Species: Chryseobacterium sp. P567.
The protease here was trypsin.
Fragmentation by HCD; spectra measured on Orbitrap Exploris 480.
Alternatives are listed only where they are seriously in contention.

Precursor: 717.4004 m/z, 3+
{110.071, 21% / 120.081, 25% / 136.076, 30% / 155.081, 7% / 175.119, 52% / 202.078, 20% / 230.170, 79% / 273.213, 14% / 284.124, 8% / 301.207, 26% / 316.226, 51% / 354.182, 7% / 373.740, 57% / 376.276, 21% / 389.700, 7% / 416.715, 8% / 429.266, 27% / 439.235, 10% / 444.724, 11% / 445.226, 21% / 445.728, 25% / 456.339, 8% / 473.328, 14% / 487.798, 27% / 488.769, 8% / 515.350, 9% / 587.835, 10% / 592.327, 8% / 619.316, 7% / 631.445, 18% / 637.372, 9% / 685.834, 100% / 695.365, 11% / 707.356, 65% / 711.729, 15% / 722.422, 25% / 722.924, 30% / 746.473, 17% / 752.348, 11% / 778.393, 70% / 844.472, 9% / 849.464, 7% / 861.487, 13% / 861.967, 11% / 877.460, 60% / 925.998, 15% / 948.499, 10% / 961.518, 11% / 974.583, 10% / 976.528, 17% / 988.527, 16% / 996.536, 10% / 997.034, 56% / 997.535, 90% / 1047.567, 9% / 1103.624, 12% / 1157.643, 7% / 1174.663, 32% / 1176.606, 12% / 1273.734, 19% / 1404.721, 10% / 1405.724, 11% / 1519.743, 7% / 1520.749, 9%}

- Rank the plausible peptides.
  (tmt)-AQYDAVVAELDDVK(tmt)R
Certainty: very strong, 99%

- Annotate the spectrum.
  230.17 (whole tag), 778.39 (b5), 707.36 (b4), 877.46 (b6), 373.74 (y4²⁺), 175.12 (y1), 316.23 (y3²⁺), 1174.66 (y8), 722.92 (y11²⁺ 13C), 136.08 (imm. Y), 429.27 (b2), 487.80 (y6²⁺), 301.21 (b1), 722.42 (y11²⁺), 1273.73 (y9), 631.45 (y3), 976.53 (b7), 746.47 (y4), 711.73 (precursor-NH3³⁺), 273.21 (a1), 1103.62 (y7), 1176.61 (b9), 1405.72 (b11 13C), 974.58 (y6), 587.84 (y8²⁺), 1404.72 (b11), 1047.57 (b8), 515.35 (y2-NH3), 844.47 (y5-NH3), 1520.75 (b12 13C), 637.37 (y9²⁺), 592.33 (b3), 849.46 (a6), 1157.64 (y8-NH3), 1519.74 (b12)

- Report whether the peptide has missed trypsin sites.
  1 left uncut: after K14.

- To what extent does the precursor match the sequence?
  Against the calculated m/z of 717.4001, the error is +0.4 ppm.

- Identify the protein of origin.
  ABC transporter permease (AOB46_01540, A0A0N0ZY85, Chryseobacterium indologenes), residues 152 to 166 (shared; other genes: 2).

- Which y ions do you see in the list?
  y1, y3, y4, y6, y7, y8, y9 and y11.